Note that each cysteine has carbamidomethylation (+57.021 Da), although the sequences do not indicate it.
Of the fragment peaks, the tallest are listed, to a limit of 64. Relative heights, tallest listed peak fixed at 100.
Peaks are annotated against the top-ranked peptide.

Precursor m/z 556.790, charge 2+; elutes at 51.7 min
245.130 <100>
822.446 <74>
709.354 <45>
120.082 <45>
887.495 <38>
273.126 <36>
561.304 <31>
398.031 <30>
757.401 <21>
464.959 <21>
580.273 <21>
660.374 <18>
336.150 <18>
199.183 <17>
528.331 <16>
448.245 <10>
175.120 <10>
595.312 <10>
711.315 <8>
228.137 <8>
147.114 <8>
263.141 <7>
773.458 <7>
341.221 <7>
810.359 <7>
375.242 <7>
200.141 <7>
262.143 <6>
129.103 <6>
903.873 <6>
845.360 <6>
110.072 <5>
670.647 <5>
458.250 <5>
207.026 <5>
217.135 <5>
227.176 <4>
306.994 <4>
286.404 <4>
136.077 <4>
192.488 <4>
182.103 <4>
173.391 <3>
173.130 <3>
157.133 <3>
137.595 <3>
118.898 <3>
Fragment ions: 120.082 -> immonium F; 129.103 -> y1-H2O; 147.114 -> y1; 262.143 -> y2; 263.141 -> a2; 273.126 -> b2-H2O; 448.245 -> y4; 595.312 -> y5; 709.354 -> y6; 822.446 -> y7
Rank 1: [Acetyl]-TFLNFSVDK
Assignment confidence: almost certain
Competing matches: nothing close
Modifications: acetylation on the N-terminus | Elemental formula: C52H77N11O16 | Theoretical neutral mass: 1111.5550 Da | Share of listed intensity explained: 35% | Bonds covered: 6 of 8 | From protein: Annexin A9 (ANXA9, O76027) | Organism: Homo sapiens | Neutral mass: 1111.565 Da

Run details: Material from Homo sapiens was analysed. Digestion was done with trypsin. Fragment ions were generated by HCD.